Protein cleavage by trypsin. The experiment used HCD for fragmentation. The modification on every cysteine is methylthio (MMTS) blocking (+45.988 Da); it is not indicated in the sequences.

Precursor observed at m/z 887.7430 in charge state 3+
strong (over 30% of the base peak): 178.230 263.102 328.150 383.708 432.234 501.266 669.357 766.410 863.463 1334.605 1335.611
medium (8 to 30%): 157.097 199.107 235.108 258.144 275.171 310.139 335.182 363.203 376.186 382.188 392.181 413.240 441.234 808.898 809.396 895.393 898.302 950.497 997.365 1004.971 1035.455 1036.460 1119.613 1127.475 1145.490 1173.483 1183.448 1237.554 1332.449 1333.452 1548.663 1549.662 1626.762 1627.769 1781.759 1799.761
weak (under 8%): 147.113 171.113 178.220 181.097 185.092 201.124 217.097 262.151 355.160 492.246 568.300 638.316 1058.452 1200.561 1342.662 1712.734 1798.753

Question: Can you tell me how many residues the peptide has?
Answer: The peptide is 23 residues long.

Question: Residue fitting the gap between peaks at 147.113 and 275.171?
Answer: It works out to 128.058, which fits glutamine (Q) (residue mass 128.059).

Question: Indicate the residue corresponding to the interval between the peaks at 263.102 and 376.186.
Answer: The match is leucine or isoleucine (L/I): gap 113.084, residue mass 113.084.

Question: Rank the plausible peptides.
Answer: {"FDIYDPFHPTDEAYSPPPAPEQK": "confident, 99%"}

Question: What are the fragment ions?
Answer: 863.46 y8, 766.41 y7, 501.27 y4, 432.23 y8^2+, 669.36 y6, 263.10 b2, 383.71 y7^2+, 950.50 y9, 1549.66 b13 isotope, 376.19 b3, 235.11 a2, 382.19 int. PFH, 1627.77 y15 isotope, 1036.46 b18-18^2+, 363.20 int. PPPA, 1626.76 y15, 199.11 int. PT, 1035.46 b8, 157.10 int. SP-28, 335.18 y6^2+, 1548.66 b13, 258.14 y2-17, 275.17 y2, 392.18 int. DIY, 355.16 int. PEQ, 147.11 y1, 185.09 int. SP, 1798.75 b15, 171.11 int. PT-28, 492.25 int. PPAPE, 181.10 int. PT-18